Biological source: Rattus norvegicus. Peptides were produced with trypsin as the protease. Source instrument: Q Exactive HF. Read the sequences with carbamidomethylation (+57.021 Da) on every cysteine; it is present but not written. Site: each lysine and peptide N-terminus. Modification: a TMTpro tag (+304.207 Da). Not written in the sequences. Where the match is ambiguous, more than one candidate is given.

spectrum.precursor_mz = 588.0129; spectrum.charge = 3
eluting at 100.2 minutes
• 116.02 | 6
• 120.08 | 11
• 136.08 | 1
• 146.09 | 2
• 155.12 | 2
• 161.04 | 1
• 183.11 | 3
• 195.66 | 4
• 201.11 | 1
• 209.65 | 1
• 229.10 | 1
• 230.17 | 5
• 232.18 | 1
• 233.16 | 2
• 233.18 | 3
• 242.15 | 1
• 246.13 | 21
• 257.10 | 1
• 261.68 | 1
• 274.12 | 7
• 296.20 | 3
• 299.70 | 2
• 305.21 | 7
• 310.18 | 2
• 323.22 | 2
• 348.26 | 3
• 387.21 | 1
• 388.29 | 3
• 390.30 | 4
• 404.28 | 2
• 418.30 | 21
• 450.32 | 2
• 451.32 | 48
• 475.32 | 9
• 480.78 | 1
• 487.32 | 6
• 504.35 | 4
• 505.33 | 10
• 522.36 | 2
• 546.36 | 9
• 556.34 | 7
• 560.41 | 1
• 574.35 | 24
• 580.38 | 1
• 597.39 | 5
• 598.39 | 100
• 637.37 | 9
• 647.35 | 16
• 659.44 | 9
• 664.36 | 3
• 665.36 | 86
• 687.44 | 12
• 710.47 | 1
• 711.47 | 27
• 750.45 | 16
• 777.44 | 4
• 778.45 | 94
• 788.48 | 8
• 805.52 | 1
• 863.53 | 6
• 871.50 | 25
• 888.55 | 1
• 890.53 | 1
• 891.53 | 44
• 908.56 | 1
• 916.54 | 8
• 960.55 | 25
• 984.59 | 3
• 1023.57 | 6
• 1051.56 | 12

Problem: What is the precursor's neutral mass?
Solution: Mass (neutral) 1761.017 Da, computed as (m/z − 1.00728) × 3.

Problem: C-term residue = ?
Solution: Residue: lysine (K).

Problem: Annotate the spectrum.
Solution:
* 451.32 = y1
* 598.39 = y2
* 299.70 = y2^2+
* 711.47 = y3
* 871.50 = y4
* 984.59 = y5
* 418.30 = b1
* 505.33 = b2
* 665.36 = b3
* 778.45 = b4
* 891.53 = b5
* 1051.56 = b6
* 580.38 = y2-H2O
* 664.36 = y8-NH3^2+
* 487.32 = b2-H2O
* 647.35 = b3-H2O
* 390.30 = a1
* 637.37 = a3
* 750.45 = a4
* 863.53 = a5
* 1023.57 = a6
* 246.13 = int. CL-CO
* 274.12 = int. CL
* 387.21 = int. CLL
* 120.08 = immonium F
* 305.21 = intact tag

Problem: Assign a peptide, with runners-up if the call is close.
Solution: ISCLLCIFK, 99%

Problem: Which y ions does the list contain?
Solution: y1, y2, y3, y4 and y5.

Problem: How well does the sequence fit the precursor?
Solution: That is an error of -0.5 ppm, since the calculated m/z is 588.0132.

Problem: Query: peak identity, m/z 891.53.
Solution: The identity of the m/z 891.53 peak is b5: the first 5 residues (ISCLL), charge 1+.